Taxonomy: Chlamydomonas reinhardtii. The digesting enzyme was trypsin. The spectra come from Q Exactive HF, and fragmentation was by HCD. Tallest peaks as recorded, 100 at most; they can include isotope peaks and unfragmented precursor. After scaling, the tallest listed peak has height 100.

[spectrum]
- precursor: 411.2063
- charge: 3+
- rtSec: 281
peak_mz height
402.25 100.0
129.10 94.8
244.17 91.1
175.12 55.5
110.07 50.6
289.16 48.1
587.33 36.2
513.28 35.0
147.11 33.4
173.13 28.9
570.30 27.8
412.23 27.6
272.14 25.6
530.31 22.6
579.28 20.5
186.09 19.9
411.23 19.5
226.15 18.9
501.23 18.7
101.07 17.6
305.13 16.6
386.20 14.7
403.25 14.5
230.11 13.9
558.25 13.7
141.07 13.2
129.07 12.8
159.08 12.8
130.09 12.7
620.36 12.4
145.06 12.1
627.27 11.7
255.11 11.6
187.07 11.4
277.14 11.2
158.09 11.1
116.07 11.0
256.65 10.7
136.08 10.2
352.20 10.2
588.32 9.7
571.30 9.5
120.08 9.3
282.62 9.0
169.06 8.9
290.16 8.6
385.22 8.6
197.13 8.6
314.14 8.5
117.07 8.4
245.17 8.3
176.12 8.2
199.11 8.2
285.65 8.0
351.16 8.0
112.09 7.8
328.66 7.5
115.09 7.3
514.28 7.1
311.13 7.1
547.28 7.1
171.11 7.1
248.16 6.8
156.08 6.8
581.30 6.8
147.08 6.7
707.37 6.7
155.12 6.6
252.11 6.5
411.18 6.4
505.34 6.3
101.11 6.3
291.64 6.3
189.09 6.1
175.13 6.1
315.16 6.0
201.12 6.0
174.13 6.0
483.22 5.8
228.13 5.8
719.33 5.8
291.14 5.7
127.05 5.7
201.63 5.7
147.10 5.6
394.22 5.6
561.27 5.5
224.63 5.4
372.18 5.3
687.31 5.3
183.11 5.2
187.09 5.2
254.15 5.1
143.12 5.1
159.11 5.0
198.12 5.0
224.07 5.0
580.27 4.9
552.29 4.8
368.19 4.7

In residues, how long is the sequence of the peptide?
12 amino acid residues.

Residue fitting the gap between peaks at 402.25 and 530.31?
The interval measures 128.06 and matches glutamine (Q), residue mass 128.06.

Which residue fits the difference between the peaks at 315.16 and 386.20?
The spacing of 71.04 matches alanine (A), whose residue mass is 71.04.

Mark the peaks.
175.12 → y1
289.16 → y2
402.25 → y3
530.31 → y4
587.33 → y5
315.16 → b3
386.20 → b4
501.23 → b5
558.25 → b6
158.09 → y1-NH3
272.14 → y2-NH3
385.22 → y3-NH3
513.28 → y4-NH3
570.30 → y5-NH3
285.65 → y5-NH3²⁺
183.11 → b2-NH3
368.19 → b4-H2O
483.22 → b5-H2O
627.27 → b7-H2O
314.14 → b7-H2O²⁺
101.11 → a1
101.07 → immonium Q
112.09 → immonium R-NH3
176.12 → y1 isotope
290.16 → y2 isotope
403.25 → y3 isotope
514.28 → y4-NH3 isotope
571.30 → y5-NH3 isotope

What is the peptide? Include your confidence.
KADADGSGQLNR
Confidence: 99%
Other possibilities: none close